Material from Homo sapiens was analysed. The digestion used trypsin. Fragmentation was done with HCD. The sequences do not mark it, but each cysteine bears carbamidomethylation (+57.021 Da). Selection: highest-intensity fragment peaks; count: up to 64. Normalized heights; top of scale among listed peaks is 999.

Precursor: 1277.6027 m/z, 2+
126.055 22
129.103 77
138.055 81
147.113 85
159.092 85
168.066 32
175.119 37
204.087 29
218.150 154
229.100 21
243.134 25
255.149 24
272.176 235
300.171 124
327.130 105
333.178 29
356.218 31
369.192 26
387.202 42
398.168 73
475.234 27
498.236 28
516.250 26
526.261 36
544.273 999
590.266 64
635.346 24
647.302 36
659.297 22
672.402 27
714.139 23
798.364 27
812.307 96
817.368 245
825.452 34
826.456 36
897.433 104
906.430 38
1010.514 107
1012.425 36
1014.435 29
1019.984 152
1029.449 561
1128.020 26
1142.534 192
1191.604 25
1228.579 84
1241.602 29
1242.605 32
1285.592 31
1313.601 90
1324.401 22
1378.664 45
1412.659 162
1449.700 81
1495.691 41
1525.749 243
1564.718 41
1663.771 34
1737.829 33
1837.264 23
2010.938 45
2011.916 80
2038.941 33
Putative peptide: WLSEPMFVDAHVIPDGTDPNDAK [firm]
Mods: none | Elemental formula: C114H168N28O37S | Calculated mass: 2553.1846 Da | Precursor error: +2.4 ppm | Explained intensity: 78% | Backbone bonds with an ion: 15 of 22 | From protein: Semaphorin-3C (SEMA3C, Q99985) | Position in protein: 217-239 | Order not shown by the fragments: W1-L2, P5-V8, P14-D15, G16-T17, P19-N20
Interpreted peaks:
544.273	y5
1029.449	y10
817.368	y8
1525.749	b13
272.176	a2
1142.534	y11
1412.659	b12
218.150	y2
1019.984	y19++
300.171	b2
327.130	internal DPN
1313.601	b11
147.113	y1
159.092	imm. W
1449.700	y14
129.103	y1-H2O
398.168	internal PNDA
590.266	internal PMFVD
2010.938	b18
1378.664	y13
387.202	b3
1564.718	y15
1012.425	y10-NH3
526.261	y5-H2O
1737.829	b15
2038.941	y19
1242.605	y12 13C
1241.602	y12
333.178	y3
498.236	b4-H2O
475.234	internal PMFV
516.250	b4
369.192	b3-H2O
1128.020	y21++
659.297	y6
229.100	internal PM